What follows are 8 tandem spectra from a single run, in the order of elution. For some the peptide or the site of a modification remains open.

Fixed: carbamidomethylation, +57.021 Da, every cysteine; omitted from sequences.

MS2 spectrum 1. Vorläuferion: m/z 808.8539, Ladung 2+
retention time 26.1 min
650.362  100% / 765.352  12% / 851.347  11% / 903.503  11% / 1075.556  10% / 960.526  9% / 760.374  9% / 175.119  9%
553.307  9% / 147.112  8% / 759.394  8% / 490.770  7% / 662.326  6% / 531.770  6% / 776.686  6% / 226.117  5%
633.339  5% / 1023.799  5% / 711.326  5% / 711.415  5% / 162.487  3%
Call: GSS(ph)TEDGPGVPPPSPR, very weak; GS(ph)STEDGPGVPPPSPR, very weak; GSST(ph)EDGPGVPPPSPR, very weak
Too few site-determining ions to place the modification firmly.
Precursor neutral mass: 1615.693 Da
Peak annotations, assuming the first: 175.119 (y1), 553.307 (y5), 633.339 (y6-NH3), 650.362 (y6), 903.503 (y9), 960.526 (y10), 1075.556 (y11)

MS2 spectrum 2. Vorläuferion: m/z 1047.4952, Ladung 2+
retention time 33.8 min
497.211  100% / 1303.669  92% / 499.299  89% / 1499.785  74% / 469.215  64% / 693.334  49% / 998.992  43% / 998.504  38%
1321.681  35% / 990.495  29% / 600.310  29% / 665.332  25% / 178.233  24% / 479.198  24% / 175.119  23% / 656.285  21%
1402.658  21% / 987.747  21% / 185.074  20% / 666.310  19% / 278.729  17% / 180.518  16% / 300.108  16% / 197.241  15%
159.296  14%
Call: GSGTGHPVPGVAQAPDS(ph)PAGVR, weak
Precursor neutral mass: 2092.976 Da
Peak annotations: 175.119 (y1), 469.215 (a6), 479.198 (b6-H2O), 497.211 (b6), 499.299 (y5), 693.334 (b8), 998.504 (prec-H3PO4(2+)), 1303.669 (y14-H3PO4), 1499.785 (y16-H3PO4)

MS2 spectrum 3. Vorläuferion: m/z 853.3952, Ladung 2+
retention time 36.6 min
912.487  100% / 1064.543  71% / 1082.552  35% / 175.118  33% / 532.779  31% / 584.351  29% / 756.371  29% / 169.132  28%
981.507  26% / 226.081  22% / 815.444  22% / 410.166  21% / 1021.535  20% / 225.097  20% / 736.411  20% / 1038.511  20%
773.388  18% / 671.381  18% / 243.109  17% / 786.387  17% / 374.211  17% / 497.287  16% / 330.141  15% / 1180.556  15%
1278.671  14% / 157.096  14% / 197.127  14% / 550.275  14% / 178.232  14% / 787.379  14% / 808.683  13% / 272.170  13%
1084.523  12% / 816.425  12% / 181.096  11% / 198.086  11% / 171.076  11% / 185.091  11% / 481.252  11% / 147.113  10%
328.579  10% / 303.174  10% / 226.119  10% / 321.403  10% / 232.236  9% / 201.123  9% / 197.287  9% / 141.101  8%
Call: QNSPVTS(ph)PGSSPLAQR, strong
Mods: phosphorylation on S7 | Precursor mass error: -4.3 ppm | Precursor neutral mass: 1704.776 Da
Peak annotations: 157.096 (internal SP-CO), 169.132 (internal PV-CO), 175.118 (y1), 185.091 (internal SP), 197.127 (internal PV), 201.123 (internal VT), 225.097 (b2-H2O), 226.081 (b2-NH3), 243.109 (b2), 303.174 (y2), 330.141 (b3), 374.211 (y3), 410.166 (b4-NH3), 584.351 (y5), 671.381 (y6), 815.444 (y8), 912.487 (y9), 981.507 (y10-H3PO4), 1082.552 (y11-H3PO4), 1278.671 (y13-H3PO4)

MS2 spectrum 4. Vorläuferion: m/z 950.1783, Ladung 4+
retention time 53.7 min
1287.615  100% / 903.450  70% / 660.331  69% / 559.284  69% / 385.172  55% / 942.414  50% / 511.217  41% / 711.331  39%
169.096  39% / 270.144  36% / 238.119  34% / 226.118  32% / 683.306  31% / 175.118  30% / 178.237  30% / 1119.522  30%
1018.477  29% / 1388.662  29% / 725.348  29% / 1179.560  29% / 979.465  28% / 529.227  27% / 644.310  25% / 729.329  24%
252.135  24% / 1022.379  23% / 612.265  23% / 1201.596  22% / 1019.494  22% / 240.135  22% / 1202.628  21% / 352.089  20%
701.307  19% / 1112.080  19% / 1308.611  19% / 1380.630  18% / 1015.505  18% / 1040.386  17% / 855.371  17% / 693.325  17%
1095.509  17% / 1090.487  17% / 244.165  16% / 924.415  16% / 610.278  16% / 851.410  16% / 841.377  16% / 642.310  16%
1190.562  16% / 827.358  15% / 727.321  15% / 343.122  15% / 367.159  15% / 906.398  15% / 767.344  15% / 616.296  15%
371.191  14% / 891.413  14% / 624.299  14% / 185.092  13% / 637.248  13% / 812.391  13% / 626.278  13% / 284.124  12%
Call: SAT(ph)PATDGSATPATDGSVTPATDGSITPATDGSVTPATDR, very weak; S(ph)ATPATDGSATPATDGSVTPATDGSITPATDGSVTPATDR, very weak; SATPATDGS(ph)ATPATDGSVTPATDGSITPATDGSVTPATDR, very weak; SATPAT(ph)DGSATPATDGSVTPATDGSITPATDGSVTPATDR, very weak
Too few site-determining ions to place the modification firmly.
Precursor neutral mass: 3796.684 Da
Peak annotations, assuming the first: 169.096 (internal PA), 175.118 (y1), 252.135 (internal PAT-H2O), 270.144 (internal PAT), 371.191 (internal TPAT), 385.172 (internal PATD), 529.227 (internal PATDGS), 559.284 (y5), 626.278 (b7-H3PO4), 644.310 (y13(2+)), 660.331 (y6), 903.450 (y9), 942.414 (b11-H3PO4), 1018.477 (y10), 1022.379 (b11-H2O), 1040.386 (b11), 1119.522 (y11), 1190.562 (y12), 1287.615 (y13), 1388.662 (y14)

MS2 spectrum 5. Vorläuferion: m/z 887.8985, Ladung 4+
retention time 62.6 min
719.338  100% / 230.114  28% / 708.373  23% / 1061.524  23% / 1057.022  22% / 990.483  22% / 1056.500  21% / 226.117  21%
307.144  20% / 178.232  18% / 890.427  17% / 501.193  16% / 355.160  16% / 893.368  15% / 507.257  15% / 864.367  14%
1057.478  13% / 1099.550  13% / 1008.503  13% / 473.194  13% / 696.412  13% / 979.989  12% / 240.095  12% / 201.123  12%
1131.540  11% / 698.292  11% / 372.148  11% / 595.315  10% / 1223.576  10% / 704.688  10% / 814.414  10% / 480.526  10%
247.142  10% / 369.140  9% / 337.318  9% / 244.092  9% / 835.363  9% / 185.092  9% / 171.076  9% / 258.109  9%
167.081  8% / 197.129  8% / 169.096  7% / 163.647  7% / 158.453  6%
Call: TQDQQEYYVTT(ph)PGAEVEDPQKATAVPDSLCK, weak; TQDQQEYYVT(ph)TPGAEVEDPQKATAVPDSLCK, very weak; TQDQQEYY(ph)VTTPGAEVEDPQKATAVPDSLCK, very weak; TQDQQEY(ph)YVTTPGAEVEDPQKATAVPDSLCK, very weak
Too few site-determining ions to place the modification firmly.
Precursor neutral mass: 3547.565 Da
Peak annotations, assuming the first: 197.129 (internal VP), 201.123 (internal VT), 226.117 (internal PQ), 230.114 (b2), 240.095 (internal QE-H2O), 244.092 (internal QD), 258.109 (internal QE), 307.144 (y2), 355.160 (internal PGAE), 372.148 (internal QDQ), 473.194 (b4), 501.193 (internal DQQE), 507.257 (y4), 595.315 (y11(2+)), 704.688 (y20(3+)), 719.338 (y6), 893.368 (b7), 990.483 (y9), 1056.500 (y20(2+)), 1061.524 (y10)

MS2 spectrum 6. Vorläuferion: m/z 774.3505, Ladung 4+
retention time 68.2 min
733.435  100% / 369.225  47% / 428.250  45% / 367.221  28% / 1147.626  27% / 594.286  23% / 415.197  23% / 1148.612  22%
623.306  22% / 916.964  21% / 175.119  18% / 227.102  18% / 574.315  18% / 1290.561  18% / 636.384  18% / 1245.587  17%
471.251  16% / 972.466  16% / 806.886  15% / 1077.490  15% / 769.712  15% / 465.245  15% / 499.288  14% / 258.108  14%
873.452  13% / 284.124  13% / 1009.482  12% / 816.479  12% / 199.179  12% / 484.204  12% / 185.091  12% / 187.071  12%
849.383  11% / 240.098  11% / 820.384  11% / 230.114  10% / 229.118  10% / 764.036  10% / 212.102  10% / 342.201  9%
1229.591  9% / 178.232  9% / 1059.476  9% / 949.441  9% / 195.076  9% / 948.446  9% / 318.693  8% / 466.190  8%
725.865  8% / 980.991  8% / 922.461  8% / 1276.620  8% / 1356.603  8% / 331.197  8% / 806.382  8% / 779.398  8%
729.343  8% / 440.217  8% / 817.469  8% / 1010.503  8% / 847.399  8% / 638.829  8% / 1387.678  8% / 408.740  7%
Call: LIDLEDSADVGEQPGEVGYSGS(ph)PAEAPPSK, moderate; LIDLEDSADVGEQPGEVGYS(ph)GSPAEAPPSK, very weak
Too few site-determining ions to place the modification firmly.
Precursor neutral mass: 3093.373 Da
Peak annotations, assuming the first: 199.179 (a2), 331.197 (y3), 342.201 (b3), 428.250 (y4), 499.288 (y5), 729.343 (y15-H3PO4(2+)), 779.398 (y8-NH3), 806.382 (y17-H3PO4(2+)), 806.886 (y17-H3PO4(2+) iso1), 922.461 (y10-H3PO4)

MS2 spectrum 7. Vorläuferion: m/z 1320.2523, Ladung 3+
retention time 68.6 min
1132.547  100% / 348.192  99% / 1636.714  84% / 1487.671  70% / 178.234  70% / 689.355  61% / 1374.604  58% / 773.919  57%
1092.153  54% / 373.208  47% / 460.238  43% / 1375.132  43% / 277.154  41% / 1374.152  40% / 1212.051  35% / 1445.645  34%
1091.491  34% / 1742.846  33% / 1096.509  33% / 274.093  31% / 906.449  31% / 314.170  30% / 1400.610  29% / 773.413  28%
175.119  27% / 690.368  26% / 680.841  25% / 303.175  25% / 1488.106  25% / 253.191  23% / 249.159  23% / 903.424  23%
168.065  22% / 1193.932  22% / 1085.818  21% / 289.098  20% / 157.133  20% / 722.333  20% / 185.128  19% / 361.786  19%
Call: ALYLEPSDGVS(ph)PTQETGEAQSQDDERSALDVASEQR, very weak; ALYLEPSDGVSPTQET(ph)GEAQSQDDERSALDVASEQR, very weak; ALYLEPSDGVSPT(ph)QETGEAQSQDDERSALDVASEQR, very weak; ALYLEPSDGVSPTQETGEAQS(ph)QDDERSALDVASEQR, very weak
Too few site-determining ions to place the modification firmly.
Precursor neutral mass: 3957.735 Da
Peak annotations, assuming the first: 157.133 (a2), 175.119 (y1), 185.128 (b2), 303.175 (y2), 348.192 (b3), 680.841 (y12(2+)), 689.355 (y6), 903.424 (y16(2+)), 1636.714 (y30(2+))

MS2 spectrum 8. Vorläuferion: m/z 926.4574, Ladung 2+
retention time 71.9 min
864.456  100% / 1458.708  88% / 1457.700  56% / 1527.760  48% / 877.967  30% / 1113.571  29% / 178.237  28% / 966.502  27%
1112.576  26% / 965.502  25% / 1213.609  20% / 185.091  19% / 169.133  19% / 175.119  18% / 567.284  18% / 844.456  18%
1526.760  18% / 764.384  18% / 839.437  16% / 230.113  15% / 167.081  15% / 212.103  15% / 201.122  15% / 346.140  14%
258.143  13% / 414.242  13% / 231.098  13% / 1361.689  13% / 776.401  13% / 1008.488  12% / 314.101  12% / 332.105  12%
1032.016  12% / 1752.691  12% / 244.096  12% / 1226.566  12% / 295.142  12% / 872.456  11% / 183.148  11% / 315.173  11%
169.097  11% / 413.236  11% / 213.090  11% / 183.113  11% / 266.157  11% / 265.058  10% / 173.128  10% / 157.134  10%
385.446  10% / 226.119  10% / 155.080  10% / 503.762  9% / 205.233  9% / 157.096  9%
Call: KVPS(ph)FTFTPTVTYQR, strong
Mods: phosphorylation on S4 | Precursor mass error: +1.9 ppm | Precursor neutral mass: 1850.900 Da
Peak annotations: 175.119 (y1), 567.284 (y4), 864.456 (y7), 965.502 (y8), 966.502 (y8 iso1), 1112.576 (y9), 1113.571 (y9 iso1), 1213.609 (y10), 1526.760 (y13-H3PO4)

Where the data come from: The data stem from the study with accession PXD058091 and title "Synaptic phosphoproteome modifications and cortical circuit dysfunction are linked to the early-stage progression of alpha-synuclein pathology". The sample under study is from Mus musculus. Sample conditions: strain: C57; material: sensorimotor cortex homogenate; treatment: alpha-synuclein preformed fibrils; time: 3 months post-injection; extract: phosphopeptide enrichment (PolyMAC). Peptides were generated by digestion with trypsin. Peptides were fragmented with HCD and the spectra were recorded on Orbitrap Fusion Lumos.